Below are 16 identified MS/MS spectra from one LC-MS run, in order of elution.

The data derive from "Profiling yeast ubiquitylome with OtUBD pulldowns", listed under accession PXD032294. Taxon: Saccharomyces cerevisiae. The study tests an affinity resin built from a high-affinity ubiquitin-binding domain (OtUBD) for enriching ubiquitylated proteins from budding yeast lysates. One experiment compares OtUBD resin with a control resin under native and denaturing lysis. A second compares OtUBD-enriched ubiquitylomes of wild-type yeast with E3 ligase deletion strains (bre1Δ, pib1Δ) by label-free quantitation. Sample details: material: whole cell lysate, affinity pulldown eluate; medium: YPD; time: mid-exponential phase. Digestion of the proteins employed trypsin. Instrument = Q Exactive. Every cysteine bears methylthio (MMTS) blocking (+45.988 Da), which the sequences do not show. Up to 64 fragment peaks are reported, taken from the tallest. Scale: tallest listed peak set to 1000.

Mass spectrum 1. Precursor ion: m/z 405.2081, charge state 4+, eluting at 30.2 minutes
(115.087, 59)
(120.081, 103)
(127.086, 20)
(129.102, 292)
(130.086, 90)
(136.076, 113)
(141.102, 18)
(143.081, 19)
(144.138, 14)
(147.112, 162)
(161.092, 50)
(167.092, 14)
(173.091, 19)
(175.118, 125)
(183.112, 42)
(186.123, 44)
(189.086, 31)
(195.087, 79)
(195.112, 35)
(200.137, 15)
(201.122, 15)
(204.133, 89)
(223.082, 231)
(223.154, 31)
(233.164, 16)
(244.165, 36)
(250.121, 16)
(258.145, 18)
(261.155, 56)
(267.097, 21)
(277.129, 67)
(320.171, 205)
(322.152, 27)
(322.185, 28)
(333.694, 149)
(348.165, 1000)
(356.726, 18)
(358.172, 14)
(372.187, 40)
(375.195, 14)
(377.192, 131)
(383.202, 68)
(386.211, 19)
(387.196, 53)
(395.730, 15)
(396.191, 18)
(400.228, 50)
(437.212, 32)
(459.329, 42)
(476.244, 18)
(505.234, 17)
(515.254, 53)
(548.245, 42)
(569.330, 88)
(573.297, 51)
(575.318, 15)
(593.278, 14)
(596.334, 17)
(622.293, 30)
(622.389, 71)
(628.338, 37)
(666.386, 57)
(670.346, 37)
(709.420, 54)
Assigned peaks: [(129.10, "y1-18"), (147.11, "y1"), (130.09, "y1-17"), (204.13, "y2"), (261.16, "y3"), (573.30, "y6"), (186.12, "y2-18"), (372.19, "y4-17"), (670.35, "y7"), (195.11, "y4^2"), (476.24, "y5")]
Ranked matches:
  NQSRPDHLPPSQGGK (0.90)

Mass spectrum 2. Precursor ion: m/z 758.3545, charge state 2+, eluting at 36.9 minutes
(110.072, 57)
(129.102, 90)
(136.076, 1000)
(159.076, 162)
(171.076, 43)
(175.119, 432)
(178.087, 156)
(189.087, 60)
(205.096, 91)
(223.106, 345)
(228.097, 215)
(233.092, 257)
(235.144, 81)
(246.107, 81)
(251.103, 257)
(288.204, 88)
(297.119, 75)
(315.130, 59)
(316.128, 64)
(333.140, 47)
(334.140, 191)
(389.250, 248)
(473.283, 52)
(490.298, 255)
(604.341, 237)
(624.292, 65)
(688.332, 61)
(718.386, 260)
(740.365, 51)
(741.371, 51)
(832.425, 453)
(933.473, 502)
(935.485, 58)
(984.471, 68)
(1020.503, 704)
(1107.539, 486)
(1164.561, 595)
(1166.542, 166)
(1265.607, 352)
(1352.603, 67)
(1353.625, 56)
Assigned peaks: [(136.08, "immonium Y"), (1020.50, "y9"), (1164.56, "y11"), (933.47, "y8"), (1107.54, "y10"), (832.43, "y7"), (175.12, "y1"), (1265.61, "y12"), (223.11, "a2"), (718.39, "y6"), (251.10, "b2"), (233.09, "b2-18"), (490.30, "y4"), (389.25, "y3"), (604.34, "y5"), (228.10, "internal STG-18"), (334.14, "b3-18"), (159.08, "internal TG"), (288.20, "y2"), (246.11, "internal STG"), (189.09, "internal ST"), (333.14, "internal STGS"), (171.08, "internal ST-18")]
Ranked matches:
  YSTGSSTNNNTTIR (0.99)

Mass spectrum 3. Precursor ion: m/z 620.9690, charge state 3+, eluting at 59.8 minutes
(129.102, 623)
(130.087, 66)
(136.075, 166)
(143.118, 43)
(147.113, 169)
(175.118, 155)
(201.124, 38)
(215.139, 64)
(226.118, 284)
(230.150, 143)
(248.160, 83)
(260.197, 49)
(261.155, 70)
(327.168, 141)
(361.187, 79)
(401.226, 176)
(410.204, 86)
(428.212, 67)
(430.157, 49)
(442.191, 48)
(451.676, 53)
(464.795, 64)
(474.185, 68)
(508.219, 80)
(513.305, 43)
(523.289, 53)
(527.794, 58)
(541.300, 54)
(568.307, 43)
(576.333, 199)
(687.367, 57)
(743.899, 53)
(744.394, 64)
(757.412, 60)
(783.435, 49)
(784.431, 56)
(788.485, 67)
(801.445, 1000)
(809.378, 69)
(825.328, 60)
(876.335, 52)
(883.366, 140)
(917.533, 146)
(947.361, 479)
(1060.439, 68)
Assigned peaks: [(801.45, "y7"), (129.10, "y1-18"), (947.36, "b8"), (226.12, "internal PQ"), (576.33, "y5"), (401.23, "y7^2"), (147.11, "y1"), (327.17, "internal PQT"), (883.37, "b8-64"), (261.16, "y2"), (474.19, "b8^2"), (1060.44, "b9"), (428.21, "internal PQTT"), (130.09, "y1-17"), (215.14, "internal TI"), (687.37, "y6-17"), (541.30, "y10-18^2"), (876.34, "b7"), (783.44, "y7-18"), (430.16, "b7-17^2")]
Ranked matches:
  FENHM[Oxidation]SNALPQTTINK (0.90)

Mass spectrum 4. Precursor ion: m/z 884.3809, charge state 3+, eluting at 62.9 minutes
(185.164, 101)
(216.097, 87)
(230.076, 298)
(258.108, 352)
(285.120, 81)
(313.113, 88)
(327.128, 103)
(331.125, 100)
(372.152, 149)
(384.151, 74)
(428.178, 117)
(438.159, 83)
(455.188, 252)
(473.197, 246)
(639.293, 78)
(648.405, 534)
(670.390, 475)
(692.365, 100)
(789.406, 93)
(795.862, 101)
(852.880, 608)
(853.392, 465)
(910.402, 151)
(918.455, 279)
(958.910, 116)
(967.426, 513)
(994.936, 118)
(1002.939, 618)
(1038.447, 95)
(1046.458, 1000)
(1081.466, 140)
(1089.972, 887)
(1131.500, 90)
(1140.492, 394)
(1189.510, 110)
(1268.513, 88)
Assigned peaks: [(1046.46, "y18^2"), (1089.97, "y19^2"), (1002.94, "y17^2"), (852.88, "y14^2"), (967.43, "y16^2"), (1140.49, "y20^2"), (258.11, "b3"), (230.08, "internal DN"), (918.46, "y7"), (455.19, "b5-18"), (473.20, "b5"), (910.40, "y15^2"), (372.15, "b4"), (1081.47, "y19-17^2"), (958.91, "y16-17^2"), (795.86, "y13^2"), (331.13, "internal DNT"), (789.41, "y6"), (1131.50, "y20-18^2"), (313.11, "internal DNT-18"), (216.10, "internal NT")]
Ranked matches:
  AADNTSSANDNNTVENDESAWNRR (0.90)

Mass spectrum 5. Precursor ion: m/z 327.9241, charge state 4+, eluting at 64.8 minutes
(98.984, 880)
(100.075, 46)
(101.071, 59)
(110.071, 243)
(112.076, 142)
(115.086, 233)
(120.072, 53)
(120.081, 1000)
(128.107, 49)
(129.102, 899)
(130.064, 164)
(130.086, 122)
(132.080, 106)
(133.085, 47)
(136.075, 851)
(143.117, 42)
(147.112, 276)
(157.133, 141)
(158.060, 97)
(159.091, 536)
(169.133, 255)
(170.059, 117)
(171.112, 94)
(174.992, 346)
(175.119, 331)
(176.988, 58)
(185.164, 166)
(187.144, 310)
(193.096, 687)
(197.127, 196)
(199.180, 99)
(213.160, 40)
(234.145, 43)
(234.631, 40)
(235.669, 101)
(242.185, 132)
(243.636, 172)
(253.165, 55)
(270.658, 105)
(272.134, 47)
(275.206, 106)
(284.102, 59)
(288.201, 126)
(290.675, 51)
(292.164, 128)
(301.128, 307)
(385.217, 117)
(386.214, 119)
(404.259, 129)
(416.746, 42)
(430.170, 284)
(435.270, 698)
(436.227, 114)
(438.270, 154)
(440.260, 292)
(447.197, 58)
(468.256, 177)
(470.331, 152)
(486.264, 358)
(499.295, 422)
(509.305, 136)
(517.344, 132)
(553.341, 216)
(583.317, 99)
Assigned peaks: [(129.10, "y1-18"), (136.08, "immonium Y"), (159.09, "immonium W"), (301.13, "b2"), (440.26, "y7^2"), (430.17, "b3"), (147.11, "y1"), (110.07, "immonium H"), (438.27, "y3"), (509.31, "y4"), (130.09, "y1-17"), (275.21, "y2"), (290.68, "y5^2"), (272.13, "b4^2")]
Ranked matches:
  YHEIWAAYKK (0.99)

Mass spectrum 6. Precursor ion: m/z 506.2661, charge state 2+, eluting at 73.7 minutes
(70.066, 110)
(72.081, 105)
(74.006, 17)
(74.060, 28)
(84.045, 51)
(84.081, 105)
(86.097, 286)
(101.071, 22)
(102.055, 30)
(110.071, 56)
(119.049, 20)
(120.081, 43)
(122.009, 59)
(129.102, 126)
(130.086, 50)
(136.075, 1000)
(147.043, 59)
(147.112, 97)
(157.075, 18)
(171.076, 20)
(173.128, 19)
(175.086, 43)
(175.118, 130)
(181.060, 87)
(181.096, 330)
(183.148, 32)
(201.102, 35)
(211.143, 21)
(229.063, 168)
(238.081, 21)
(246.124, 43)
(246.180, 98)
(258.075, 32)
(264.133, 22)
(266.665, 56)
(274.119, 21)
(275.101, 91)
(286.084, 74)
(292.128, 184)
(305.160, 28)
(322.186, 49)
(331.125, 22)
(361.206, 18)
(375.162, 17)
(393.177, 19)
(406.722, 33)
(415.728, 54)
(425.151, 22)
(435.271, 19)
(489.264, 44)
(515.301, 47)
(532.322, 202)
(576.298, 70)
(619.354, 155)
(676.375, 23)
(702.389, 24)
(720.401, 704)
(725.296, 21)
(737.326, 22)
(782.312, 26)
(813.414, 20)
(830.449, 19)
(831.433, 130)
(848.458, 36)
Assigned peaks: [(136.08, "immonium Y"), (720.40, "y6"), (86.10, "immonium L/I"), (532.32, "y4"), (292.13, "b2"), (619.35, "y5"), (175.12, "y1"), (831.43, "y7-17"), (70.07, "immonium P"), (275.10, "b2-17"), (266.67, "y4^2"), (415.73, "y7-18^2"), (84.05, "immonium Q-17"), (322.19, "y2"), (515.30, "y4-17"), (120.08, "immonium F"), (848.46, "y7"), (183.15, "internal PI-28"), (74.06, "immonium T"), (305.16, "y2-17"), (702.39, "y6-18"), (101.07, "immonium Q"), (264.13, "a2"), (274.12, "b2-18"), (211.14, "internal PI"), (393.18, "b3"), (435.27, "y3"), (830.45, "y7-18"), (375.16, "b3-18")]
Ranked matches:
  YQTSPIFR (0.99)

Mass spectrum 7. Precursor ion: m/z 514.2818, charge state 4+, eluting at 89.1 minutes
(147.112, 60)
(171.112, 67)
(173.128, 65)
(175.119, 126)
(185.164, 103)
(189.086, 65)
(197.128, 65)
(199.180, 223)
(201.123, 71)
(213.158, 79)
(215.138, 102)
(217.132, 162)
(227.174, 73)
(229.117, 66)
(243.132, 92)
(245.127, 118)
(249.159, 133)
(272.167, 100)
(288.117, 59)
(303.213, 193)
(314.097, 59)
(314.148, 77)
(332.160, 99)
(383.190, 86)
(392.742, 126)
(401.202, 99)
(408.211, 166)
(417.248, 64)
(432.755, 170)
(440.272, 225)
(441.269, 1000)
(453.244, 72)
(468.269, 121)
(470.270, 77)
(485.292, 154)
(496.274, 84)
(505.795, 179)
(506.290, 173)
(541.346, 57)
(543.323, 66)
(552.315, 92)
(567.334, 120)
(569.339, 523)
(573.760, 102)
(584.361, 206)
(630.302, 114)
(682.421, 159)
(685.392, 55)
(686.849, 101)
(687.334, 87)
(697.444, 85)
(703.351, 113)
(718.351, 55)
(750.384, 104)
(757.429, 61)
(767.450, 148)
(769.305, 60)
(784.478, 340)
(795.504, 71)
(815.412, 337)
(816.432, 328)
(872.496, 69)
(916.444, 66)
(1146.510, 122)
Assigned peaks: [(569.34, "b5"), (815.41, "y6"), (440.27, "y3"), (303.21, "y2"), (408.21, "y6^2"), (682.42, "b6"), (1146.51, "y9"), (630.30, "y10^2"), (573.76, "y9^2"), (686.85, "y11^2"), (552.32, "b5-17"), (470.27, "b4"), (453.24, "b4-17"), (795.50, "b7"), (147.11, "y1"), (541.35, "a5")]
Ranked matches:
  KNINVLLIDSEPYDHRK (0.99)

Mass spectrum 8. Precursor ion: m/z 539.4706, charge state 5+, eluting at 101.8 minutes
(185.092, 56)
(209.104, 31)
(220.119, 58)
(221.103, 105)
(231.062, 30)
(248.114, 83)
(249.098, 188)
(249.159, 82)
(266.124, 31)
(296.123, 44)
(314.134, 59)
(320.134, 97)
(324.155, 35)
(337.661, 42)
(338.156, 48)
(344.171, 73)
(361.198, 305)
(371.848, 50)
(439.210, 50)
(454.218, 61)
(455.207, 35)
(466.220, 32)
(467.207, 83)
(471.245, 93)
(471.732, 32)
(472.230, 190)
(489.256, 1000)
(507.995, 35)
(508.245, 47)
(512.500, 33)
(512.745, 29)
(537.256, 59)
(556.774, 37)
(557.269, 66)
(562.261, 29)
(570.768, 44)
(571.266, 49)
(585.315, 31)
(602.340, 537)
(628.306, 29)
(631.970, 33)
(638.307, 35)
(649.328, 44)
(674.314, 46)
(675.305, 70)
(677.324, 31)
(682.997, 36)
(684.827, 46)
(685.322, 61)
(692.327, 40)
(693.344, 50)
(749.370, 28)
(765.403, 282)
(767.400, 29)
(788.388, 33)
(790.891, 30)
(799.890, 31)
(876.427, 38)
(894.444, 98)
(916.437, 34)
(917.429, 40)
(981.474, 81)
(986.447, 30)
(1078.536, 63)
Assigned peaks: [(489.26, "y3"), (602.34, "y4"), (361.20, "y2"), (765.40, "y5"), (472.23, "y3-17"), (249.10, "b2-17"), (894.44, "y6"), (320.13, "b3-17"), (471.25, "y3-18"), (467.21, "b4-17"), (248.11, "b2-18"), (981.47, "y7"), (344.17, "y2-17"), (675.31, "b6-17"), (1078.54, "y8"), (685.32, "b12-17^2"), (537.26, "b5-18"), (314.13, "internal PSE"), (185.09, "internal PS"), (439.21, "y6-17^2"), (571.27, "b10-17^2"), (338.16, "b6-17^2"), (684.83, "b12-18^2"), (674.31, "b6-18"), (570.77, "b10-18^2"), (296.12, "internal PSE-18"), (337.66, "b6-18^2"), (917.43, "b8-17"), (692.33, "b6"), (876.43, "y6-18"), (916.44, "b8-18"), (788.39, "b7-17"), (466.22, "b4-18"), (209.10, "internal HA"), (266.12, "b2"), (799.89, "b14-17^2"), (585.32, "y4-17"), (749.37, "b13-17^2")]
Ranked matches:
  QHAFAHIESHLDKTPSEYIQWR (0.90)

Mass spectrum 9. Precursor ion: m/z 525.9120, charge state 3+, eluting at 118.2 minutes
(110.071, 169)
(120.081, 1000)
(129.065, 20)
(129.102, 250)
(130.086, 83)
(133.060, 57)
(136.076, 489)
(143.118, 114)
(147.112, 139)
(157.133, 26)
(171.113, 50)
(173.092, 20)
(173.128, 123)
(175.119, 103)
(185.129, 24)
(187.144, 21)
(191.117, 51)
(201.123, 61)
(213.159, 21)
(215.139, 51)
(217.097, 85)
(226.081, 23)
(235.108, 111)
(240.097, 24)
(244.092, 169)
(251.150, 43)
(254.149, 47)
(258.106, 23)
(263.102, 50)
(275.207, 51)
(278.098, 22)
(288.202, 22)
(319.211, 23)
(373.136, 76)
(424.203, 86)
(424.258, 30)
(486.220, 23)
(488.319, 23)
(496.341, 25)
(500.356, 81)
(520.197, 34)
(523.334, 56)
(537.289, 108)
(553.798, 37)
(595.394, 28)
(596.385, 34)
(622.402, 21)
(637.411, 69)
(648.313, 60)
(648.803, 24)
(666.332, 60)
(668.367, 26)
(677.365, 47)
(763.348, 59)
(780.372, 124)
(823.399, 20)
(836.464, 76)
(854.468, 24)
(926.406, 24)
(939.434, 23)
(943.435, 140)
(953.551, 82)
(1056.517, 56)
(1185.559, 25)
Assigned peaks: [(120.08, "immonium F"), (136.08, "immonium Y"), (129.10, "y1-18"), (244.09, "internal DQ"), (943.44, "y7"), (147.11, "y1"), (780.37, "y6"), (235.11, "a2"), (537.29, "y4"), (424.20, "y3"), (130.09, "y1-17"), (373.14, "internal DQE"), (666.33, "y5"), (648.31, "y5-18"), (763.35, "y6-17"), (1056.52, "y8"), (275.21, "y2"), (263.10, "b2"), (520.20, "b4"), (1185.56, "y9"), (648.80, "y10-17^2"), (926.41, "y7-17"), (240.10, "internal QE-18"), (258.11, "internal QE"), (486.22, "internal DQEL"), (278.10, "internal CK")]
Ranked matches:
  FDQELYNELCKK (0.99)

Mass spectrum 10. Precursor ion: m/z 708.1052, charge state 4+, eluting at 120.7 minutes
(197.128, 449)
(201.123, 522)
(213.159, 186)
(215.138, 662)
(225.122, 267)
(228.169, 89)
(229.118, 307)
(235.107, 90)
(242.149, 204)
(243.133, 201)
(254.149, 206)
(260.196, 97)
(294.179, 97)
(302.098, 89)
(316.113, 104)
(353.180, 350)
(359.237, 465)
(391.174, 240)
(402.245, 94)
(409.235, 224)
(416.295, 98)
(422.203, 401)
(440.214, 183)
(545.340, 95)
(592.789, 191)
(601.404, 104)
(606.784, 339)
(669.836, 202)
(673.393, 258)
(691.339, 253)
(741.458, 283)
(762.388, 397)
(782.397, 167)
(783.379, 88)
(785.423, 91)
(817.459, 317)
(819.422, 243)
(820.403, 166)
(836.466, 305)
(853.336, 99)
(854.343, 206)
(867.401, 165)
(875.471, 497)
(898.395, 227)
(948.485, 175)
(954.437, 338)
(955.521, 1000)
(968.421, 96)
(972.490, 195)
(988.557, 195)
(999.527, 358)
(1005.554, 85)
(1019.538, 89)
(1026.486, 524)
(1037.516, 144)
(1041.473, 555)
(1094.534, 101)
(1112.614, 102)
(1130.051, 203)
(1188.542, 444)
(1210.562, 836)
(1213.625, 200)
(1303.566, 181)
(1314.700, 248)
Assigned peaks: [(215.14, "a2"), (999.53, "y7"), (353.18, "b3-18"), (836.47, "y6"), (225.12, "b2-18"), (673.39, "y5"), (1314.70, "y10"), (819.42, "y6-17"), (1130.05, "y18^2"), (243.13, "b2"), (972.49, "y15^2"), (440.21, "b4-18"), (820.40, "y20^3"), (316.11, "internal ADE"), (1112.61, "y8"), (1094.53, "y17^2"), (416.30, "y3"), (545.34, "y4")]
Ranked matches:
  ELQSLADEYELSHTTIYYQEIKR (0.99)
Likely interfering peptide: LDFSDESSEIFK (2+), giving b2 229.12, y2 294.18, y8 954.44, y9 1041.47, y10 1188.54, y11 1303.57

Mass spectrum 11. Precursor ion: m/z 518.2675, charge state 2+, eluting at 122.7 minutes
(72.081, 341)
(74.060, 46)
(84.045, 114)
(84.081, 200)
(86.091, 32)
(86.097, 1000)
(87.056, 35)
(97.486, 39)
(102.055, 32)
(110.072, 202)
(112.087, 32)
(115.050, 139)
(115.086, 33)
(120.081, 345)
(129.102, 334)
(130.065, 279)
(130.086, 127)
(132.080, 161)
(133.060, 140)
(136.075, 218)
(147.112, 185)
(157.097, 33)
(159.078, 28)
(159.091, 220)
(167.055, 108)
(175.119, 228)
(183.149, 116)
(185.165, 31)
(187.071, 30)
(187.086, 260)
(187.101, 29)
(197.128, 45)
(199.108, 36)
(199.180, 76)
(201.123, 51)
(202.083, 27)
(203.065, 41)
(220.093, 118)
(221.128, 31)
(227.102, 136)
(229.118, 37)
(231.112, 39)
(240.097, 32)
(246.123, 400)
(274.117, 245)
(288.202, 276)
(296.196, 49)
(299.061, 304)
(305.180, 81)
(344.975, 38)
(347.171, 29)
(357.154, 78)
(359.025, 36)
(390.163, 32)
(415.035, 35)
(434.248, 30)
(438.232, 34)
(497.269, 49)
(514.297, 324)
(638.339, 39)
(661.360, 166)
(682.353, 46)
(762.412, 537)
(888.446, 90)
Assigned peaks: [(86.10, "immonium L/I"), (762.41, "y6"), (246.12, "a2"), (120.08, "immonium F"), (514.30, "y4"), (288.20, "y2"), (274.12, "b2"), (175.12, "y1"), (159.09, "immonium W"), (661.36, "y5"), (227.10, "internal PE"), (84.05, "immonium E-18"), (357.15, "b3-18"), (497.27, "y4-17"), (74.06, "immonium T"), (199.11, "internal PE-28"), (112.09, "immonium R-17"), (102.06, "immonium E"), (347.17, "a3")]
Ranked matches:
  SWTFPEIR (0.99)

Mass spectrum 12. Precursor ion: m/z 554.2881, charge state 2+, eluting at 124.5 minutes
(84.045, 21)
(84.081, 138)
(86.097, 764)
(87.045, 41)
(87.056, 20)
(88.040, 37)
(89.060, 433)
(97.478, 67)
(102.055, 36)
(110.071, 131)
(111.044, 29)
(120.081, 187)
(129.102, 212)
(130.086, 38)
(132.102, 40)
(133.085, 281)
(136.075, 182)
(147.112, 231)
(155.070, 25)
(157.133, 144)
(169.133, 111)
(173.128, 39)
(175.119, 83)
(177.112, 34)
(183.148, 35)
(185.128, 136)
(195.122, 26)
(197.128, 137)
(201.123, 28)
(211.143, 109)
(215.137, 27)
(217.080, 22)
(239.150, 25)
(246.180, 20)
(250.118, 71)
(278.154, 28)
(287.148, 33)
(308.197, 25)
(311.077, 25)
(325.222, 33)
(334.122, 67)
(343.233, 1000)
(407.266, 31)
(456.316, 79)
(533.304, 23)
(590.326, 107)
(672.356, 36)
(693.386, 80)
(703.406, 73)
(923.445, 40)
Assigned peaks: [(86.10, "immonium L/I"), (147.11, "y1"), (129.10, "y1-18"), (120.08, "immonium F"), (157.13, "a2"), (84.08, "immonium K-17"), (185.13, "b2"), (590.33, "y6"), (703.41, "y7"), (334.12, "b3"), (923.45, "y9"), (130.09, "y1-17"), (201.12, "y2-17"), (533.30, "y5")]
Ranked matches:
  LACALGPAFAK (0.99)

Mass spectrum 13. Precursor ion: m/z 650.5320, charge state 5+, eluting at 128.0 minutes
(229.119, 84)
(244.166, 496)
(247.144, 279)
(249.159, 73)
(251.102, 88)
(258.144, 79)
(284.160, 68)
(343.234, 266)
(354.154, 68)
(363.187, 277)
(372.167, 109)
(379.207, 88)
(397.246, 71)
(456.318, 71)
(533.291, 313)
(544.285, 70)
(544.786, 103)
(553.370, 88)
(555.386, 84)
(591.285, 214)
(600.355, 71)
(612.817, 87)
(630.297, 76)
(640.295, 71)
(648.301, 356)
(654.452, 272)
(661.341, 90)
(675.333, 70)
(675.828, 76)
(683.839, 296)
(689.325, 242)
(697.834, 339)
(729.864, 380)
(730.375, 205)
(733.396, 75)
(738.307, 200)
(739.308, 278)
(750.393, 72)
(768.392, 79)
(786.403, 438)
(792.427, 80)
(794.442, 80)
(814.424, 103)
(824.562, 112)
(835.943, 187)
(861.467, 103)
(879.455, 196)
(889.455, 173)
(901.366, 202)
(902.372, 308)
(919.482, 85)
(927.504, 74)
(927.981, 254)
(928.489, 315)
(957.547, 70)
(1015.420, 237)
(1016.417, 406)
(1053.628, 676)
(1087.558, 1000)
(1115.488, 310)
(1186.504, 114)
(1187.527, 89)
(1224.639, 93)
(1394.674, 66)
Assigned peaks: [(1087.56, "y11"), (786.40, "y15^2"), (729.86, "y14^2"), (648.30, "b10^2"), (697.83, "b11^2"), (928.49, "y18^2 iso1"), (533.29, "y5"), (363.19, "y3"), (927.98, "y18^2"), (689.33, "b11-17^2"), (591.29, "b9^2"), (879.46, "y17^2"), (835.94, "y16^2"), (889.46, "b7"), (372.17, "internal FSH"), (861.47, "y9"), (1224.64, "y12"), (661.34, "b5"), (379.21, "b6-17^2"), (612.82, "y12^2"), (919.48, "y18-17^2"), (229.12, "internal LD"), (258.14, "y2-18"), (733.40, "y7"), (397.25, "internal PSVI"), (544.29, "y11^2"), (284.16, "internal VPS"), (354.15, "internal FSH-18"), (1394.67, "b11")]
Ranked matches:
  FRNDKLDYENVPSVIFSHPEAGSIGISEK (0.99)

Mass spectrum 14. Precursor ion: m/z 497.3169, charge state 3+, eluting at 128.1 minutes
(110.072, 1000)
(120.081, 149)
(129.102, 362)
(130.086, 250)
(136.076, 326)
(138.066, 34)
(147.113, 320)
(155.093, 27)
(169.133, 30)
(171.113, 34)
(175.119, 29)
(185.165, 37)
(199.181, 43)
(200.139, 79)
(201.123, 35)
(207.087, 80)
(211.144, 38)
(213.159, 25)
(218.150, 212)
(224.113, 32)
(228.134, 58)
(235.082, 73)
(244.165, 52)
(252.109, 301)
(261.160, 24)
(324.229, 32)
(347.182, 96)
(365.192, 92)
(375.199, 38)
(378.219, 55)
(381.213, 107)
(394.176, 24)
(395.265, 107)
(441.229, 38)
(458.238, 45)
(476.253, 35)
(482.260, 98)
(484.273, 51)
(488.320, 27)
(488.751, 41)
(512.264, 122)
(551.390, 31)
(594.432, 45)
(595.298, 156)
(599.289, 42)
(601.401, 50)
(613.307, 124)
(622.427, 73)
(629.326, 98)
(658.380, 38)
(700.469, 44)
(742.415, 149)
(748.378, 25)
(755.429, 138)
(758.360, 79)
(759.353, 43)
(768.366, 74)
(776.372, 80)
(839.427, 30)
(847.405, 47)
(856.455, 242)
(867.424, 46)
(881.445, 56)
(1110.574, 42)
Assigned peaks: [(129.10, "y1-18"), (147.11, "y1"), (130.09, "y1-17"), (755.43, "y7"), (622.43, "b6"), (378.22, "y7^2"), (244.17, "y2"), (594.43, "a6"), (211.14, "b2-17"), (658.38, "y6"), (551.39, "b5")]
Ranked matches:
  KVPLIAIPTELAPK (0.90)

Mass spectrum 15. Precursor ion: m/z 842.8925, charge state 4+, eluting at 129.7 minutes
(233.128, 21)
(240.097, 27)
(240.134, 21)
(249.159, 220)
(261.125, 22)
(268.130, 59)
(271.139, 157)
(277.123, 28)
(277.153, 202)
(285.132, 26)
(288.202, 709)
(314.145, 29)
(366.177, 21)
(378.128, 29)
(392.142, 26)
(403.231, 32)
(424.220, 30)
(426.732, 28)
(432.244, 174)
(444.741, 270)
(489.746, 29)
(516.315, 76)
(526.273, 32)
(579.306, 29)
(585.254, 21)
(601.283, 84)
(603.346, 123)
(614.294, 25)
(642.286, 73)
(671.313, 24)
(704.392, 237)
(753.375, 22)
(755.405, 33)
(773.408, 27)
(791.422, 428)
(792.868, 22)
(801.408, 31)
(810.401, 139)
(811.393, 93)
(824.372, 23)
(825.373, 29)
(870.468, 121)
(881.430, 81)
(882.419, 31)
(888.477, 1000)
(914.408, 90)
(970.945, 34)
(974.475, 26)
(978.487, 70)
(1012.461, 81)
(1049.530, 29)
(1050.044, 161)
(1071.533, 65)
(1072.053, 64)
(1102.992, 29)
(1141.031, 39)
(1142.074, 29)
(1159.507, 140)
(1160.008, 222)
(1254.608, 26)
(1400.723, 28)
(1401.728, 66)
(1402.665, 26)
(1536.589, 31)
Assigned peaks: [(888.48, "y8"), (288.20, "y2"), (791.42, "y7"), (444.74, "y8^2"), (704.39, "y6"), (1160.01, "b19^2 iso1"), (249.16, "a2"), (277.15, "b2"), (1159.51, "b19^2"), (603.35, "y5"), (870.47, "y8-18"), (914.41, "b15^2"), (601.28, "internal PSTSLD"), (1012.46, "b8"), (516.32, "y4"), (970.95, "b16^2"), (526.27, "y9^2"), (403.23, "y3"), (424.22, "b3"), (378.13, "internal FDD"), (773.41, "y7-18"), (1254.61, "b10"), (261.13, "internal YP"), (233.13, "internal YP-28")]
Ranked matches:
  IYFTEKDDNKTNNEDLFDDYPSTSLDIR (0.99)

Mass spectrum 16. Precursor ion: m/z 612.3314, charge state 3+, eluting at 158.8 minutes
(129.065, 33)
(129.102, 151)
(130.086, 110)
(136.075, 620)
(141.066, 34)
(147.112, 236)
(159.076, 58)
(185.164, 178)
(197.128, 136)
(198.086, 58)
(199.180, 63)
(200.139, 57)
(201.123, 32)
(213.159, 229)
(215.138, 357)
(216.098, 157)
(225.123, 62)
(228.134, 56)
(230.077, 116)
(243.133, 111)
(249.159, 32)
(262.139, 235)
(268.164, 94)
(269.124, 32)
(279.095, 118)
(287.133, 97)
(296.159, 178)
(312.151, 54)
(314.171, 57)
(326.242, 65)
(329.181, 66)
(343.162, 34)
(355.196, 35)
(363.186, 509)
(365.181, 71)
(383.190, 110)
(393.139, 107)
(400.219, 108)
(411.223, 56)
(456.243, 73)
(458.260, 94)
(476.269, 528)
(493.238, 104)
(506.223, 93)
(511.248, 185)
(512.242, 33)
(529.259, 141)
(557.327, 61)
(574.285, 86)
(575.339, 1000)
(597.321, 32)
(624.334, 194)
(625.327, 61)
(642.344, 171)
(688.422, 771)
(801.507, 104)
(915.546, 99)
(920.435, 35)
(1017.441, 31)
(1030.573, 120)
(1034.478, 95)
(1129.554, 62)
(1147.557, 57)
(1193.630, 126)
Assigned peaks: [(575.34, "y5"), (688.42, "y6"), (136.08, "immonium Y"), (476.27, "y4"), (363.19, "y3"), (215.14, "a2"), (147.11, "y1"), (262.14, "y2"), (213.16, "internal IV"), (624.33, "b6-18"), (511.25, "b5-18"), (296.16, "b3-18"), (185.16, "internal IV-28"), (642.34, "b6"), (216.10, "internal SQ"), (129.10, "y1-18"), (529.26, "b5"), (1193.63, "y10"), (1030.57, "y9"), (279.10, "internal YD"), (230.08, "internal DN"), (243.13, "b2"), (130.09, "y1-17"), (383.19, "b4-18"), (400.22, "internal LASQ"), (393.14, "internal YDN"), (801.51, "y7"), (915.55, "y8"), (287.13, "internal ASQ"), (1034.48, "b9"), (458.26, "y4-18"), (506.22, "internal IYDN"), (456.24, "internal DNLI"), (329.18, "internal SQI"), (326.24, "internal LIV"), (225.12, "b2-18"), (1129.55, "b10-18"), (557.33, "y5-18"), (159.08, "internal AS"), (198.09, "internal SQ-18"), (200.14, "internal NL-28"), (1147.56, "b10"), (314.17, "b3"), (228.13, "internal NL"), (920.44, "b8"), (343.16, "internal DNL"), (141.07, "internal AS-18"), (269.12, "internal ASQ-18"), (597.32, "y10^2"), (1017.44, "b9-17")]
Ranked matches:
  ELASQIYDNLIVLTDK (0.99)